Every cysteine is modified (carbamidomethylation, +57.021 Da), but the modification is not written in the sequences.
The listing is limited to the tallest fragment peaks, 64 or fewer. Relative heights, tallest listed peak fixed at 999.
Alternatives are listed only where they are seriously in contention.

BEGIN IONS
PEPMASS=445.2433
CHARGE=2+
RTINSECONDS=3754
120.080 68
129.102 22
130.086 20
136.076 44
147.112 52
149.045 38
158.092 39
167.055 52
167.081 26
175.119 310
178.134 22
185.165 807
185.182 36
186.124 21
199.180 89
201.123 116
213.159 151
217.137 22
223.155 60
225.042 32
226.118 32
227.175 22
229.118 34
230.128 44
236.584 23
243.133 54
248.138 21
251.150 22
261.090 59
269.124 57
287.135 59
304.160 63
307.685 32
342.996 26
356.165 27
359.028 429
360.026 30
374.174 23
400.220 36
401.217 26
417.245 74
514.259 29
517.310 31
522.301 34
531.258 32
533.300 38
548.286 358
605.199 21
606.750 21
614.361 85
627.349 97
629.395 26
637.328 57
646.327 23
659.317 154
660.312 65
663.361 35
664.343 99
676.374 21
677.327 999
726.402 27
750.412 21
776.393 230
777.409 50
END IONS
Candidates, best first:
- LVEMLER, probability 99%
Elemental formula: C38H68N10O12S
Monoisotopic mass: 888.4739 Da
Error: -2.1 ppm
Share of listed intensity explained: 63%
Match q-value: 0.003
Protein: Solute carrier family 15 member 3 (SLC15A3, Q8IY34)
Residues: 40-46
Species: Homo sapiens
Cleavage: one end was not made by the enzyme
Order taken from the database: none
Identified fragments: [(158.092, "y1-NH3"), (175.119, "y1"), (185.165, "a2"), (201.123, "internal VE-CO"), (213.159, "b2"), (229.118, "internal VE"), (243.133, "internal LE"), (261.090, "internal EM"), (287.135, "y2-NH3"), (304.160, "y2"), (356.165, "internal EML-H2O"), (374.174, "internal EML"), (400.220, "y3-NH3"), (417.245, "y3"), (531.258, "y4-NH3"), (548.286, "y4"), (659.317, "y5-H2O"), (677.327, "y5"), (776.393, "y6")]

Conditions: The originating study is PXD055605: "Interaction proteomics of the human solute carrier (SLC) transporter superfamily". Source organism: Homo sapiens. The sample: strain: HEK 293 Jump In T-REx; material: cells; genotype: overexpression of strep-HA-tagged SLC15A3; treatment: doxycycline induction; dose: 1 µg/mL doxycycline; time: 24 h induction; medium: high-glucose DMEM with 10% FBS; extract: StrepTactin affinity purification. The proteins had been digested by trypsin. Measured on Q Exactive (HCD).